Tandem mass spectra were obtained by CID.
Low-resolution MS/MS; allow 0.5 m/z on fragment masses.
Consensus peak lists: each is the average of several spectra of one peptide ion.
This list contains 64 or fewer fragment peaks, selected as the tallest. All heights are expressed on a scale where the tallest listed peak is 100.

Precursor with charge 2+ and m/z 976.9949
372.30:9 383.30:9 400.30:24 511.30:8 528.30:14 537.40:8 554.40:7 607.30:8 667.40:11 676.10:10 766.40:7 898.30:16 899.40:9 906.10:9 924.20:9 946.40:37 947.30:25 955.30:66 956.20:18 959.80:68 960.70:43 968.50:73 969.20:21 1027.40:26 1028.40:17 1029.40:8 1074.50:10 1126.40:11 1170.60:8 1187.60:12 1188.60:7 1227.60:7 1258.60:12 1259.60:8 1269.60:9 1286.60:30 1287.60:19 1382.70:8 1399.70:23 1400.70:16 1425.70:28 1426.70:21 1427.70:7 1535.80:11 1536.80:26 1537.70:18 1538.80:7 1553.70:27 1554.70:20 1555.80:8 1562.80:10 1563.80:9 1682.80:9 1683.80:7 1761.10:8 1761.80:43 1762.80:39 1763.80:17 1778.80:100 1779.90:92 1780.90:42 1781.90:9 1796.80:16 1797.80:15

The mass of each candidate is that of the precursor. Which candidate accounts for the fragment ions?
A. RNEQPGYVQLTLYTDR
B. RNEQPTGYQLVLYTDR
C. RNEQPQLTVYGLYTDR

Candidate B. A count of matched b and y ions gives 13 for A, 20 for B and 13 for C.

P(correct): 0.99
Matched peaks: 372.30 = a3, 400.30 = b3, 511.30 = b4-NH3, 528.30 = b4, 554.40 = y4, 607.30 = b5-H2O, 667.40 = y5, 946.40 = b8, 947.30 = b8 M+1, 1074.50 = b9, 1187.60 = b10, 1188.60 = b10 M+1, 1227.60 = y10, 1258.60 = a11, 1269.60 = b11-NH3, 1286.60 = b11, 1287.60 = b11 M+1, 1382.70 = b12-NH3, 1399.70 = b12, 1400.70 = b12 M+1, 1425.70 = y12, 1426.70 = y12 M+1, 1535.80 = y13-H2O, 1536.80 = y13-NH3, 1537.70 = y13-NH3 M+1, 1553.70 = y13, 1554.70 = y13 M+1, 1562.80 = b13, 1563.80 = b13 M+1, 1682.80 = y14, 1683.80 = y14 M+1, 1761.80 = b15-NH3, 1762.80 = b15-NH3 M+1, 1778.80 = b15, 1779.90 = b15 M+1, 1796.80 = y15, 1797.80 = y15 M+1